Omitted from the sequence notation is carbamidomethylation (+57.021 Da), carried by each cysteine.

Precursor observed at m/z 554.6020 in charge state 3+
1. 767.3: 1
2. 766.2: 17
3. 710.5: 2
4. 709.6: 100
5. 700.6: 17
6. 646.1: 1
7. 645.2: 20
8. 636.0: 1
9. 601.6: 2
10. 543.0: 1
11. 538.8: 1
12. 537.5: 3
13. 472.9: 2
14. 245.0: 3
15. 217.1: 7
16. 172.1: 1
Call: MIESQETDRGDRPK 0.99
Mods: none
Formula: C66H112N22O26S
Theoretical neutral mass: 1660.7839 Da
Mass error: +0.2 ppm
Explained intensity: 83%
Backbone bonds with an ion: 4 of 13
Source protein: Peptidyl-prolyl cis-trans isomerase (Os05g0103200, Q75M32)
Residues: 223-236
Species: Oryza sativa
Neutral mass: 1660.784 Da
Peaks accounted for:
mz,ion
217.1,a(2)
245.0,b(2)
601.6,y(10)^2+
645.2,y(11)^2+
709.6,y(12)^2+ or b(12)^2+
766.2,y(13)^2+

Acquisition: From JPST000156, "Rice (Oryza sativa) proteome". The sample was sourced from Oryza sativa. Conditions of this sample: material: undifferentiated cultured cells; extract: tryptic digest. The proteins were cleaved with trypsin. Instrument: LTQ Orbitrap. Fragment tolerance: 0.5 m/z.